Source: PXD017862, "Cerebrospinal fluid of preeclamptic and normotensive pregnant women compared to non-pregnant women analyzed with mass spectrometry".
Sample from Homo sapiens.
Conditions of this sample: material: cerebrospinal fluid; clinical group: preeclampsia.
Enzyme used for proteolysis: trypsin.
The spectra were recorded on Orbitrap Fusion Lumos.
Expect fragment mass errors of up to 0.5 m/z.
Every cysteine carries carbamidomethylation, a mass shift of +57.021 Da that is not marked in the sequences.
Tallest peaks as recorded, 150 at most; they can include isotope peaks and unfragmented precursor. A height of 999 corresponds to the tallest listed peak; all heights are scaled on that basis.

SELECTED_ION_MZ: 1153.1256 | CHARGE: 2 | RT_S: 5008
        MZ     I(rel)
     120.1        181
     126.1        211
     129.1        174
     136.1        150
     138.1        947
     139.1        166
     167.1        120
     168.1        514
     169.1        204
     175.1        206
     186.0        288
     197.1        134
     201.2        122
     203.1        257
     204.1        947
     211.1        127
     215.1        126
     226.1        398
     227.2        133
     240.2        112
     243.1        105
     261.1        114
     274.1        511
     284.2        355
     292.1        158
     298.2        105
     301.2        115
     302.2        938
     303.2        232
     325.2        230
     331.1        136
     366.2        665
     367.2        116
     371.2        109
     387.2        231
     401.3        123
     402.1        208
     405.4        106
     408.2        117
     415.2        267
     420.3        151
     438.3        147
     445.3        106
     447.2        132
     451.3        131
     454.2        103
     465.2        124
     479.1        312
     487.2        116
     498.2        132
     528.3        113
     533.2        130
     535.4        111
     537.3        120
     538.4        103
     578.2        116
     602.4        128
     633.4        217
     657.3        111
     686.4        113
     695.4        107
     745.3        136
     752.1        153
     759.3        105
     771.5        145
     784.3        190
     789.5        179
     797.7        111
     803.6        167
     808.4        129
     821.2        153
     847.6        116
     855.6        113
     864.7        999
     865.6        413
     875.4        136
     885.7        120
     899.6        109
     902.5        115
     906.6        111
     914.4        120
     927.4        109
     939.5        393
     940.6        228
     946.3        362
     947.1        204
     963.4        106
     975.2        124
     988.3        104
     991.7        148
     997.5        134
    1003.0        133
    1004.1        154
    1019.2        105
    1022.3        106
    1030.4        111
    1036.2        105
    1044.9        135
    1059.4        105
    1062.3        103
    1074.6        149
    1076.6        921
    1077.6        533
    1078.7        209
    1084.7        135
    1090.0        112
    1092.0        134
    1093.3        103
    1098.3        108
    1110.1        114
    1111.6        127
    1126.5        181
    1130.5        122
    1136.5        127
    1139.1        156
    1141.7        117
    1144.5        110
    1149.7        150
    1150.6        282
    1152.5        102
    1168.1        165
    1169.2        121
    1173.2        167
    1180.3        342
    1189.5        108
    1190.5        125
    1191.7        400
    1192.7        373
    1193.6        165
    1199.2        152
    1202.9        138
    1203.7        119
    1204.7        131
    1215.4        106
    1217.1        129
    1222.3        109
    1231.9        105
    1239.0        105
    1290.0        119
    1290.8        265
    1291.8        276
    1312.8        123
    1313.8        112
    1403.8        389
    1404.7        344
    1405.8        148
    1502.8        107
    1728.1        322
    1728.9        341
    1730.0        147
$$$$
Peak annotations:
ion	m/z
y3	401.3
y5	695.4
y7	939.5
y8	1076.6
y9	1191.7
y10	1290.8
y11	1403.8
y12	1502.8
y12 2+	752.1
y14	1728.1
y14 2+	864.7
y15 2+	946.3
b2	203.1
b3	302.2
b4	415.2
b5	578.2
b8	902.5
b3-H2O	284.2
b6-H2O	657.3
a3	274.1
y1 or a2	175.1
imm F	120.1
imm Y	136.1
y7 M+1	940.6
y8 M+1	1077.6
y9 M+1	1192.7
y11 M+1	1404.7
y14 M+1	1728.9
Matches:
- MAVLYPQVIVDHPFFFLIR: probable, 90%
Elemental formula: C114H169N25O24S
Calculated monoisotopic mass: 2304.2493 Da
Share of listed intensity explained: 32%
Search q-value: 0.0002
Protein match: Neuroserpin (SERPINI1, Q99574)
Species: Homo sapiens
Precursor neutral mass: 2304.237 Da
Residues whose order the peaks leave open: M1-A2, P6-Q7, P13-F14, L17-R19